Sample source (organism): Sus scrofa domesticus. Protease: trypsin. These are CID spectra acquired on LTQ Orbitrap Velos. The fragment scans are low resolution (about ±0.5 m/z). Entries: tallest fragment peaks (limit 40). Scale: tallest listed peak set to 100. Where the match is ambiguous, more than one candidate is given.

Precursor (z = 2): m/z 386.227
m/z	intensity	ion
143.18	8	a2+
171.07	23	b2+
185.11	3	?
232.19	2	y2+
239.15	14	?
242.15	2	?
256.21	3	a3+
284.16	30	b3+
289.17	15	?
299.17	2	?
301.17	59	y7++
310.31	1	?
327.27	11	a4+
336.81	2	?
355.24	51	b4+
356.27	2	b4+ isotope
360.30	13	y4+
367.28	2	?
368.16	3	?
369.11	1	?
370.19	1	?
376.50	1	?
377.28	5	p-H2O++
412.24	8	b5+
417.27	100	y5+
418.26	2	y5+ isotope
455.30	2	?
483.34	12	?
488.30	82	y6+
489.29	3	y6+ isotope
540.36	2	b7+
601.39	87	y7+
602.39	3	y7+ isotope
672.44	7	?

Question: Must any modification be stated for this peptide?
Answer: No modification to report.

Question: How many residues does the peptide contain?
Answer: Residues: 9.

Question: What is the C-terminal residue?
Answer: Arginine (R)

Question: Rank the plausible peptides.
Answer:
  LGLAGGAGR [95%]

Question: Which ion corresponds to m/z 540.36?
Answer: Ion b7+ is the peak at m/z 540.36: the first 7 residues (LGLAGGA), charge 1+.

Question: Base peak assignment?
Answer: It is y5+ at m/z 417.27: the last 5 residues (GGAGR), charge 1+.

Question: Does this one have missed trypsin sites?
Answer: None.